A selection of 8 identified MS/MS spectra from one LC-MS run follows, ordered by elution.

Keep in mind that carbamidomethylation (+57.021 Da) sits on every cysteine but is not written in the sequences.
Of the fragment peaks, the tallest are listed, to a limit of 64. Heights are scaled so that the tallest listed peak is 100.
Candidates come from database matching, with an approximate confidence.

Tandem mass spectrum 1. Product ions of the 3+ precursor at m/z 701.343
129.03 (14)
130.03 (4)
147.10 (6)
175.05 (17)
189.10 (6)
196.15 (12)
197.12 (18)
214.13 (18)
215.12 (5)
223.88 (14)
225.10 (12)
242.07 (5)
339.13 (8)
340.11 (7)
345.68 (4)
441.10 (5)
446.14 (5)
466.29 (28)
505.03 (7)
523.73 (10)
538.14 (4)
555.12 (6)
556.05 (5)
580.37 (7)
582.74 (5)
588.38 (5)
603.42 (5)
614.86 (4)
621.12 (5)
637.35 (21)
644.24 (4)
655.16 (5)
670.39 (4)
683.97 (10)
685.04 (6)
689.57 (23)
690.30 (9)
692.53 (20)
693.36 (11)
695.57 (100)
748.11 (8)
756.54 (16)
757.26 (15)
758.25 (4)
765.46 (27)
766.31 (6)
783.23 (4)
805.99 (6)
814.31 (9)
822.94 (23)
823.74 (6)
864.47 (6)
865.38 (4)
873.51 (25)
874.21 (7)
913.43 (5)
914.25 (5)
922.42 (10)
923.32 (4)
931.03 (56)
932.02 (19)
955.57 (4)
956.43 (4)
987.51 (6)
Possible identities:
#1 QLDTDQQNLDLKEDRDR	99%
Formula: C84H140N28O35
Protein's organism: Drosophila melanogaster
Peak annotations:
175.05 → y1
446.14 → y3
690.30 → y5
466.29 → y7^2
523.73 → y8^2
580.37 → y9^2
637.35 → y10^2
765.46 → y12^2
822.94 → y13^2
873.51 → y14^2
931.03 → y15^2
987.51 → y16^2
242.07 → b2
913.43 → y7-H2O
692.53 → y11-H2O^2
756.54 → y12-H2O^2
339.13 → b3-H2O
441.10 → b4-NH3
555.12 → b5-H2O
214.13 → a2
695.57 → prec-H2O^3

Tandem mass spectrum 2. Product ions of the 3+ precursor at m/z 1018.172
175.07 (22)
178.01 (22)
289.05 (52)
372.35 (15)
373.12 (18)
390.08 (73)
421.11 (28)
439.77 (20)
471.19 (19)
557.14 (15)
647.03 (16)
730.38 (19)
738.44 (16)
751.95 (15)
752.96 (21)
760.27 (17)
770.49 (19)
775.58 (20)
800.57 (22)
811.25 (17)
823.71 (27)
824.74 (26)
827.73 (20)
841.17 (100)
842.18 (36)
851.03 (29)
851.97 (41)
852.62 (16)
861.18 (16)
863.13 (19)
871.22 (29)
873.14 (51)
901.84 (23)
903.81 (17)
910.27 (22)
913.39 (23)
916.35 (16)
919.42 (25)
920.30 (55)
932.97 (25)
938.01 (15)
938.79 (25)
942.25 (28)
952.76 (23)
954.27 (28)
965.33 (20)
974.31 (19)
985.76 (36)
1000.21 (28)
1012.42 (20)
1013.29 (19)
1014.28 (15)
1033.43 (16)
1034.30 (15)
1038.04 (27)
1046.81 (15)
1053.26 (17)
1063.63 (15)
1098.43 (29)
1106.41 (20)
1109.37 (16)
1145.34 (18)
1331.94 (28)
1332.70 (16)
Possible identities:
#1 CQTPTPATPRPTPPPPQSQATPPPSSGGSR	99%
Formula: C129H206N40O44S
Protein's organism: Drosophila melanogaster
Peak annotations:
175.07 → y1
647.03 → y7
841.17 → y9
421.11 → y9^2
942.25 → y10
873.14 → y18^2
1098.43 → y22^2
1331.94 → y27^2
289.05 → b2
390.08 → b3
954.27 → b9
751.95 → b14^2
800.57 → b15^2
1106.41 → b21^2
903.81 → b17-H2O^2
842.18 → y9 isotope

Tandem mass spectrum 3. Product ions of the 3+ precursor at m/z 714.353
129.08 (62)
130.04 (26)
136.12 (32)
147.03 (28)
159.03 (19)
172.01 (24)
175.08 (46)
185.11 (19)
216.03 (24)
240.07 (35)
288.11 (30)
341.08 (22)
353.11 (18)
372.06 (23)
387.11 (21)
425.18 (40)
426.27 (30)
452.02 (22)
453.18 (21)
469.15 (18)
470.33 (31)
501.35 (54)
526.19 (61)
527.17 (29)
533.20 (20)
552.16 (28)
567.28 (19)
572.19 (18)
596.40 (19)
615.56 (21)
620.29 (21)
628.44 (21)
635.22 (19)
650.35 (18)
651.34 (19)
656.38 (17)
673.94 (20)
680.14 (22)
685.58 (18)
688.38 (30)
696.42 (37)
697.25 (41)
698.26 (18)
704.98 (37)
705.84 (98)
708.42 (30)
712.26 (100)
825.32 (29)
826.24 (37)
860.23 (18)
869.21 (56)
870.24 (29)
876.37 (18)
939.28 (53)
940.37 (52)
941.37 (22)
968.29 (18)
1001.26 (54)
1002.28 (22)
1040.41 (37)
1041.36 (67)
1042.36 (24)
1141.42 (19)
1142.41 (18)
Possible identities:
#1 AYHPGNTAGVATPDQQTVWK	99%
Formula: C95H141N27O30
Protein's organism: Drosophila melanogaster
Peak annotations:
147.03 → y1
533.20 → y4
1001.26 → y8
501.35 → y8^2
372.06 → b3
469.15 → b4
526.19 → b5
869.21 → b9
968.29 → b10
129.08 → y1-H2O
656.38 → y12-H2O^2
708.42 → prec-H2O^3
136.12 → immonium Y
159.03 → immonium W
527.17 → b5 isotope
870.24 → b9 isotope
1002.28 → y8 isotope

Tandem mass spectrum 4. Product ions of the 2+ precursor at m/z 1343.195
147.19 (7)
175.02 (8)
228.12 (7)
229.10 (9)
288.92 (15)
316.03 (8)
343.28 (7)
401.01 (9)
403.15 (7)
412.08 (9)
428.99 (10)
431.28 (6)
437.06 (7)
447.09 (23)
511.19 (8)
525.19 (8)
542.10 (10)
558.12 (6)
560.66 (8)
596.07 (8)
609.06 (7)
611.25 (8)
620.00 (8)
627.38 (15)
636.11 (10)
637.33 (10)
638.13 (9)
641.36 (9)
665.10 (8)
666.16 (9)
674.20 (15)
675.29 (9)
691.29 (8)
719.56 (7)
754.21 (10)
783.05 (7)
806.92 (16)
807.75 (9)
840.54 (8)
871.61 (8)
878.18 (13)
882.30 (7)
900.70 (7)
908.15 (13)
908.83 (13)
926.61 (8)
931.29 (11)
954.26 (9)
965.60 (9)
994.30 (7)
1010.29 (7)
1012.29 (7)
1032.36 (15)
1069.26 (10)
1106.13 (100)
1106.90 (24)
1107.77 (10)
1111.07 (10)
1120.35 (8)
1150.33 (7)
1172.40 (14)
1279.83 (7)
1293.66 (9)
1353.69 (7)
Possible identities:
#1 LLSNNIVQQGTPTSAETSGINISANR	90%
Formula: C111H189N35O42
Protein's organism: Drosophila melanogaster
Peak annotations:
175.02 → y1
288.92 → y2
447.09 → y4
674.20 → y6
931.29 → y9
1032.36 → y10
542.10 → b5
754.21 → b7
882.30 → b8
1010.29 → b9
428.99 → y4-H2O
1120.35 → y22-H2O^2
525.19 → b5-NH3
1150.33 → b11-H2O
675.29 → y6 isotope

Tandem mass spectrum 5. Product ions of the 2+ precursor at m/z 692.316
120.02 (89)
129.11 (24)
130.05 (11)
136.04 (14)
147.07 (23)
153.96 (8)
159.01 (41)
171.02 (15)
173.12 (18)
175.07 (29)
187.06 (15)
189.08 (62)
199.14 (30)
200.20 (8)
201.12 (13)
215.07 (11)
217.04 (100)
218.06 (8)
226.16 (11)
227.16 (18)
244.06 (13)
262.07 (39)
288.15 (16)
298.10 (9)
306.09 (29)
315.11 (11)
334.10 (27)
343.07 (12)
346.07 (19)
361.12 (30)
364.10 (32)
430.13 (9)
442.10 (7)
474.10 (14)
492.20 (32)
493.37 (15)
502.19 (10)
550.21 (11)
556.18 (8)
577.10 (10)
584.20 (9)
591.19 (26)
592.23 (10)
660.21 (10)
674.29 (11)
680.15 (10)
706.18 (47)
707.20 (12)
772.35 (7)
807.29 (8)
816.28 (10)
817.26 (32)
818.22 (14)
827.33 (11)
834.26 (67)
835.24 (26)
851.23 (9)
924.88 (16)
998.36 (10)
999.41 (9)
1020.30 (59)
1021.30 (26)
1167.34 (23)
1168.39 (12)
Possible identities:
#1 SEFWQDVMVDK	99%
Formula: C62H90N14O20S
Protein's organism: Drosophila melanogaster
Peak annotations:
147.07 → y1
262.07 → y2
361.12 → y3
492.20 → y4
591.19 → y5
706.18 → y6
834.26 → y7
1020.30 → y8
1167.34 → y9
584.20 → y9^2
217.04 → b2
364.10 → b3
550.21 → b4
129.11 → y1-H2O
244.06 → y2-H2O
816.28 → y7-H2O
817.26 → y7-NH3
346.07 → b3-H2O
660.21 → b5-H2O
189.08 → a2
120.02 → immonium F
159.01 → immonium W
592.23 → y5 isotope
707.20 → y6 isotope
818.22 → y7-NH3 isotope
835.24 → y7 isotope
1021.30 → y8 isotope
1168.39 → y9 isotope

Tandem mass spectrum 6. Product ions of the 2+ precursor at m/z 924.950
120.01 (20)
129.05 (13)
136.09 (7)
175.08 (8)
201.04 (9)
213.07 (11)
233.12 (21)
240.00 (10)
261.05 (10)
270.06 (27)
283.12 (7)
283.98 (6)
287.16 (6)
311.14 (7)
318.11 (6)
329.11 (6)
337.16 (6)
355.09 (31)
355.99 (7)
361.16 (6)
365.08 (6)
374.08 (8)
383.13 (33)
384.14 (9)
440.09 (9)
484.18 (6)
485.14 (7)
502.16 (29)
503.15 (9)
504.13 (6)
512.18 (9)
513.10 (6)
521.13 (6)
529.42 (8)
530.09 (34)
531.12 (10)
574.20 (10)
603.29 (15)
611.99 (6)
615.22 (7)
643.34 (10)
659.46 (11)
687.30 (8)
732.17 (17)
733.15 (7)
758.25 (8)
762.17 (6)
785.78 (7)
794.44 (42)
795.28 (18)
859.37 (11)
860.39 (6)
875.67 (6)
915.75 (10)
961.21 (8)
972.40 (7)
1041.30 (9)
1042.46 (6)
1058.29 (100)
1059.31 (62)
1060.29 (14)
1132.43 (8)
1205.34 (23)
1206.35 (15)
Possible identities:
#1 EQAEATSCLTALNVWR	90%
Formula: C78H125N23O27S
Peak annotations:
175.08 → y1
361.16 → y2
574.20 → y4
687.30 → y5
758.25 → y6
1132.43 → y9
329.11 → b3
529.42 → b5
240.00 → b2-H2O
311.14 → b3-H2O
440.09 → b4-H2O
512.18 → b5-NH3
859.37 → y7 or b8-H2O
915.75 → prec-H2O^2

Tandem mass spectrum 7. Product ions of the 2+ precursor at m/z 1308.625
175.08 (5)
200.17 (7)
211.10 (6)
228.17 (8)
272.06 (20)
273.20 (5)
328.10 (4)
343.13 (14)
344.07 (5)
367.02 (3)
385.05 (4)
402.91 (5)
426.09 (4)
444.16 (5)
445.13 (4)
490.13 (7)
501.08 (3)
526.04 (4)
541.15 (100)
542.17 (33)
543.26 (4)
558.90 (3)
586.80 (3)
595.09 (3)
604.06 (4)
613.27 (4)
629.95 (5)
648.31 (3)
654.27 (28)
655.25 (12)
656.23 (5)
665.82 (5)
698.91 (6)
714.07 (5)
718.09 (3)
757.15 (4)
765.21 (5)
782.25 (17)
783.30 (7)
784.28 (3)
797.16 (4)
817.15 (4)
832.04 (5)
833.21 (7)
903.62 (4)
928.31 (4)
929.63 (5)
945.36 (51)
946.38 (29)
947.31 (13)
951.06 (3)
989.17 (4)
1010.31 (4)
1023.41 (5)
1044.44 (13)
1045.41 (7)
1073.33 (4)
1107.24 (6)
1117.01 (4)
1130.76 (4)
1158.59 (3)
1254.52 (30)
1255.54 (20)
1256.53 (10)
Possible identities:
#1 NLDGDDSDDGSGTLPLVYQLPTAPR	99%
Formula: C111H174N30O43
Protein's organism: Drosophila melanogaster
Peak annotations:
175.08 → y1
272.06 → y2
444.16 → y4
541.15 → y5
654.27 → y6
782.25 → y7
945.36 → y8
1044.44 → y9
1254.52 → y11
228.17 → b2
832.04 → b8
426.09 → y4-H2O
928.31 → y8-NH3
211.10 → b2-NH3
613.27 → b6-NH3
1073.33 → b11-H2O
200.17 → a2
343.13 → y3 or b3
542.17 → y5 isotope
655.25 → y6 isotope
783.30 → y7 isotope
946.38 → y8 isotope
1045.41 → y9 isotope
1255.54 → y11 isotope

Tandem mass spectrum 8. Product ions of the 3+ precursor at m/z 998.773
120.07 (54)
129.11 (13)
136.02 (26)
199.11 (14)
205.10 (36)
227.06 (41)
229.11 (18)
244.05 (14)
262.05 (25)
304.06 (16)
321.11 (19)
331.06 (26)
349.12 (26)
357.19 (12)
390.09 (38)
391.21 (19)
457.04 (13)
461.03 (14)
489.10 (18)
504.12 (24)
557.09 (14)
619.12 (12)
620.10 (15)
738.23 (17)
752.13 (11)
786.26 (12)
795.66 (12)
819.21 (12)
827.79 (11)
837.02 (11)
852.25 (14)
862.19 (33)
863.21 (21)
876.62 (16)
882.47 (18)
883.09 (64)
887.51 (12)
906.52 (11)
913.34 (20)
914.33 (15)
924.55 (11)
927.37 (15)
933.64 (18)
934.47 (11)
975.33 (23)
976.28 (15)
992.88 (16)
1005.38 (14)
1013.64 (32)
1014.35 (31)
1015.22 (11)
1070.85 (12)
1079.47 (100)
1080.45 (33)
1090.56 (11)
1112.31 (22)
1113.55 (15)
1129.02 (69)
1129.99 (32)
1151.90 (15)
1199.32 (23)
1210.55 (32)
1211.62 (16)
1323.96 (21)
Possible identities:
#1 FGGSPEYVMCYIDYLSHLNEDNNTR	99%
Formula: C130H188N34O44S2
Protein's organism: Drosophila melanogaster
Peak annotations:
390.09 → y3
504.12 → y4
619.12 → y5
862.19 → y7
975.33 → y8
1112.31 → y9
1199.32 → y10
795.66 → y13^2
852.25 → y14^2
1013.64 → y16^2
1079.47 → y17^2
1129.02 → y18^2
1210.55 → y19^2
1323.96 → y21^2
883.09 → y21^3
205.10 → b2
262.05 → b3
349.12 → b4
244.05 → b3-H2O
331.06 → b4-H2O
819.21 → b8-H2O
557.09 → b6-H2O or y9^2
738.23 → b7 or y12^2
992.88 → prec-H2O^3
120.07 → immonium F
136.02 → immonium Y
863.21 → y7 isotope
976.28 → y8 isotope

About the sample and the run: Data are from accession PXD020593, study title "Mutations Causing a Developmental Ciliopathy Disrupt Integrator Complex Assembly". The study's record names Drosophila melanogaster and Homo sapiens. Nuclear extracts, anti-FLAG agarose immunoprecipitation, S-Trap digestion with trypsin; nanoLC-MS/MS on C18 PepMap column, Orbitrap Fusion, positive mode top-speed DDA with ion-trap CID MS/MS, label free. Sample conditions: strain: S2. Digestion protease: trypsin. Measurements were performed with Orbitrap Fusion as the instrument. Fragment m/z values are accurate only to about 0.5.